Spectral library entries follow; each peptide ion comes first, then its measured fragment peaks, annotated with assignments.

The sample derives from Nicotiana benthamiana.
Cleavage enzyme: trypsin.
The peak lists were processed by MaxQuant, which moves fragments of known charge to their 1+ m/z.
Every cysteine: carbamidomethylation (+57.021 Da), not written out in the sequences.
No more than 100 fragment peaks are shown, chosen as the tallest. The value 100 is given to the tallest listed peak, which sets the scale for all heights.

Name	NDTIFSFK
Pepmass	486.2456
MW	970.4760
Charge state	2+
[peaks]
(528.281, 100%) (y4+)
(185.165, 99%)
(758.372, 99%)
(742.412, 63%) (y6+)
(857.438, 59%) (y7+)
(641.365, 56%) (y5+)
(381.213, 54%) (y3+)
(120.081, 49%) (immonium F)
(147.113, 38%) (y1+)
(230.077, 34%) (b2+)
(129.102, 34%) (y1-H2O+)
(202.082, 29%) (a2+)
(213.160, 28%)
(867.423, 26%)
(629.329, 25%)
(294.181, 24%) (y2+)
(184.072, 21%)
(136.076, 19%)
(740.359, 19%)
(130.086, 19%) (y1-NH3+)
(839.429, 16%) (y7-H2O+)
(482.261, 15%)
(248.160, 15%)
(906.492, 14%)
(185.056, 13%)
(919.421, 12%)
(313.114, 12%) (b3-H2O+)
(937.429, 12%)
(155.081, 11%)
(297.072, 11%)
(340.150, 11%)
(609.361, 10%)
(510.288, 10%)
(395.228, 10%)
(215.139, 9%) (int TI)
(213.051, 8%) (b2-NH3+)
(575.331, 8%)
(849.408, 8%)
(187.144, 8%) (int TI-CO)
(201.123, 8%)
(173.128, 8%)
(175.119, 7%)
(331.126, 7%) (b3+)
(207.113, 7%) (int FS-CO)
(953.460, 7%)
(169.134, 7%)
(235.108, 6%) (int FS)
(102.055, 6%)
(362.138, 6%)
(877.409, 6%)
(197.129, 6%) (int TI-H2O)
(212.067, 6%) (b2-H2O+)
(167.045, 6%)
(314.098, 5%) (b3-NH3+)
(229.118, 5%)
(346.140, 5%)
(128.107, 5%)
(428.261, 5%)
(703.386, 5%)
(508.276, 5%)
(157.061, 5%)
(312.156, 5%)
(230.150, 5%)
(269.077, 5%)
(217.082, 4%) (int DT)
(823.457, 4%)
(708.431, 4%)
(431.229, 3%)
(594.256, 3%)
(619.308, 3%)
(434.216, 3%)
(348.192, 3%) (int IFS)
(409.173, 3%)
(613.440, 3%)
(101.071, 3%)
(141.066, 3%)
(110.071, 3%)
(199.145, 3%)
(347.229, 3%)
(833.439, 3%)
(158.092, 3%)
(364.148, 3%)
(249.123, 3%)
(445.248, 3%)
(231.113, 3%)
(189.087, 2%) (int DT-CO)
(127.086, 2%)
(143.045, 2%)
(233.164, 2%)
(500.354, 2%)
(199.071, 2%) (int DT-H2O)
(744.438, 2%)
(199.181, 2%)
(227.139, 2%)
(143.118, 2%)
(651.348, 2%)
(578.299, 2%)
(636.336, 2%)
(667.344, 1%)
(106.262, 1%)
Chance of being right: 0.99

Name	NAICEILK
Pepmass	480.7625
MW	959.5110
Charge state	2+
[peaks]
(662.353, 100%) (y5+)
(775.437, 92%) (y6+)
(158.092, 76%) (a2+)
(856.459, 62%)
(961.477, 53%)
(186.087, 41%) (b2+)
(403.164, 33%) (int ICE)
(147.113, 28%) (y1+)
(141.066, 20%)
(120.081, 20%)
(260.197, 17%) (y2+)
(846.475, 15%) (y7+)
(129.102, 15%) (y1-H2O+)
(299.171, 14%) (b3+)
(516.248, 14%) (int ICEI)
(130.086, 14%) (y1-NH3+)
(290.080, 13%) (int CE)
(157.133, 13%) (int AI-CO)
(373.281, 11%) (y3+)
(175.119, 10%)
(926.464, 10%)
(265.118, 9%)
(502.324, 9%) (y4+)
(330.166, 9%)
(659.325, 8%)
(522.265, 7%)
(113.071, 7%)
(136.076, 7%)
(237.123, 7%)
(177.102, 6%)
(274.122, 6%) (int IC)
(463.197, 6%)
(205.097, 6%)
(504.321, 6%)
(115.050, 5%)
(254.149, 5%)
(143.118, 5%)
(123.080, 5%)
(110.071, 4%)
(282.144, 4%) (b3-NH3+)
(240.135, 4%)
(472.266, 4%)
(133.043, 4%) (immonium C(cam))
(128.107, 4%)
(169.061, 4%) (b2-NH3+)
(684.356, 3%)
(331.681, 3%) (y5++)
(488.254, 3%)
(115.075, 3%)
(169.086, 3%)
(255.087, 3%)
(109.065, 3%)
(421.176, 3%)
(758.394, 3%)
(571.274, 2%)
(201.123, 2%)
(312.154, 2%)
(732.438, 2%)
(185.128, 2%) (int AI)
(153.054, 2%)
(625.264, 2%)
(637.331, 2%)
(230.077, 2%)
(112.076, 2%)
(564.812, 2%)
(463.159, 2%)
(512.181, 2%)
(736.395, 2%)
(213.051, 2%)
(101.060, 2%)
(597.270, 2%)
(333.188, 2%)
(101.071, 2%)
(199.180, 2%)
(379.209, 2%)
(137.096, 2%)
(185.165, 2%)
(181.085, 2%)
(139.075, 2%)
(199.144, 2%)
(195.113, 2%)
(242.186, 2%) (y2-H2O+)
(165.091, 2%)
(413.167, 2%)
(1023.565, 2%)
(141.102, 2%)
(111.044, 2%)
(167.070, 2%)
(132.077, 2%)
(200.139, 2%)
(645.328, 2%) (y5-NH3+)
(806.440, 2%)
(243.135, 2%) (int EI)
(185.081, 2%)
(375.172, 2%)
(554.189, 2%)
(183.150, 2%)
(239.126, 2%)
(125.060, 1%)
(171.113, 1%)
Chance of being right: 0.99

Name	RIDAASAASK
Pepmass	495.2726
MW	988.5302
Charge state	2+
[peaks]
(989.536, 100%) (precursor+)
(971.524, 14%)
(756.400, 13%) (b8+)
(234.145, 9%) (y2+)
(147.113, 9%) (y1+)
(685.362, 9%) (b7+)
(129.102, 8%) (y1-H2O+)
(843.430, 6%) (b9+)
(130.086, 4%) (y1-NH3+)
(728.405, 4%) (a8+)
(667.351, 3%) (b7-H2O+)
(614.326, 3%) (b6+)
(216.134, 3%) (y2-H2O+)
(477.748, 2%)
(815.437, 2%) (a9+)
(806.351, 2%)
(467.299, 2%)
(596.314, 2%) (b6-H2O+)
(143.118, 2%)
(818.288, 2%)
(305.182, 2%) (y3+)
(825.416, 2%) (b9-H2O+)
(171.113, 2%)
(185.128, 1%)
(818.444, 1%)
(385.219, 1%) (b3+)
(472.261, 1%)
(861.440, 1%)
(657.369, 1%) (a7+)
(463.248, 1%) (y5+)
(456.255, 1%) (b4+)
(487.260, 1%)
(890.323, 1%)
(157.133, 1%)
(455.754, 1%)
(877.390, 1%)
(889.330, 1%)
(660.373, 1%)
Chance of being right: 0.99

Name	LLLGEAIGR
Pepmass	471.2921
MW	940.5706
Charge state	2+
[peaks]
(715.408, 100%) (y7+)
(602.325, 62%) (y6+)
(199.180, 60%) (a2+)
(227.175, 33%) (b2+)
(682.460, 31%)
(233.132, 24%)
(569.376, 16%)
(136.076, 13%)
(128.107, 12%)
(416.261, 12%) (y4+)
(828.493, 11%) (y8+)
(120.081, 10%)
(805.529, 9%)
(498.339, 9%)
(878.582, 7%)
(545.303, 7%) (y5+)
(175.119, 7%) (y1+)
(169.133, 7%)
(261.126, 7%)
(922.582, 6%)
(147.113, 6%)
(185.165, 6%)
(786.364, 6%)
(1183.641, 6%)
(129.102, 6%)
(276.155, 5%)
(391.182, 4%)
(374.210, 4%)
(101.071, 4%)
(728.437, 4%)
(615.353, 4%)
(258.144, 4%)
(667.329, 4%)
(213.160, 4%)
(642.429, 4%)
(232.141, 4%) (y2+)
(130.086, 3%)
(715.335, 3%)
(171.113, 3%) (int LG)
(358.208, 3%) (y7++)
(741.493, 3%)
(267.108, 3%)
(795.542, 3%)
(732.426, 3%)
(183.149, 3%)
(199.143, 2%)
(529.342, 2%)
(504.265, 2%)
(249.673, 2%)
(371.192, 2%) (int LGEA)
(102.055, 2%) (immonium E)
(586.289, 2%)
(345.224, 2%) (y3+)
(403.268, 2%)
(614.352, 2%)
(366.176, 2%)
(258.108, 2%) (int GEA)
(459.285, 2%)
(401.286, 2%)
(233.164, 2%)
(535.783, 2%)
(803.475, 2%)
(249.097, 2%)
(282.181, 2%)
(197.128, 2%)
(182.092, 2%)
(778.359, 2%)
(244.165, 2%)
(310.212, 2%)
(650.859, 1%)
(243.134, 1%)
(698.388, 1%) (y7-NH3+)
(349.206, 1%) (y7-H2O++)
(141.102, 1%)
(458.785, 1%)
(172.108, 1%)
(372.224, 1%)
(130.032, 1%)
(227.138, 1%)
(436.282, 1%)
(211.144, 1%)
(186.123, 1%)
(221.103, 1%)
(209.127, 1%)
(229.118, 1%)
(423.223, 1%)
(650.344, 1%)
Chance of being right: 0.99

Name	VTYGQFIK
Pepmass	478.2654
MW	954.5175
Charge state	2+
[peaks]
(755.407, 100%) (y6+)
(856.456, 51%) (y7+)
(173.128, 48%) (a2+)
(745.460, 41%)
(592.345, 35%) (y5+)
(136.076, 26%) (immonium Y)
(201.123, 25%) (b2+)
(128.107, 20%)
(120.081, 17%) (immonium F)
(842.513, 16%)
(322.187, 16%)
(567.288, 13%)
(129.102, 12%) (y1-H2O+)
(183.149, 12%)
(147.113, 11%) (y1+)
(349.151, 11%) (int YGQ)
(665.325, 11%)
(175.119, 10%)
(552.238, 9%)
(237.123, 9%) (int TY-CO)
(496.219, 9%) (int YGQF)
(648.408, 9%)
(407.265, 8%) (y3+)
(211.144, 8%)
(333.155, 7%) (int GQF)
(873.412, 7%)
(551.354, 6%)
(891.473, 6%)
(130.086, 5%) (y1-NH3+)
(687.377, 5%)
(101.071, 5%) (immonium Q)
(866.441, 5%)
(1188.638, 5%)
(260.197, 5%) (y2+)
(102.055, 5%)
(855.399, 5%)
(766.372, 5%)
(155.118, 4%)
(626.362, 4%)
(197.128, 4%)
(126.055, 4%)
(183.113, 4%) (b2-H2O+)
(727.405, 4%)
(439.229, 4%)
(209.092, 4%)
(581.307, 4%)
(235.039, 4%)
(468.224, 4%)
(707.331, 3%)
(199.180, 3%)
(262.151, 3%)
(618.318, 3%)
(838.441, 3%) (y7-H2O+)
(244.166, 3%)
(138.091, 3%)
(738.383, 3%) (y6-NH3+)
(265.118, 3%) (int TY)
(609.302, 3%)
(186.087, 3%) (int GQ)
(550.262, 3%)
(728.439, 3%)
(146.060, 3%)
(215.139, 3%)
(274.062, 2%)
(116.071, 2%)
(111.092, 2%)
(549.276, 2%)
(324.708, 2%)
(564.281, 2%)
(606.285, 2%)
(535.324, 2%) (y4+)
(742.335, 2%)
(857.366, 2%)
(341.218, 2%)
(110.071, 2%)
(245.165, 2%)
(680.374, 2%)
(502.303, 2%)
(269.150, 2%)
(159.091, 2%)
(241.154, 2%)
(512.319, 2%)
(158.093, 2%) (int GQ-CO)
(346.177, 2%) (b3-H2O+)
(185.128, 2%)
(143.118, 2%)
(460.194, 1%)
(173.092, 1%)
(195.113, 1%)
(776.358, 1%)
(181.097, 1%)
(661.365, 1%)
(177.102, 1%)
(129.066, 1%)
(728.355, 1%)
(462.233, 1%)
(247.108, 1%) (int TY-H2O)
(682.422, 1%)
(115.086, 1%)
(187.107, 1%)
Chance of being right: 0.99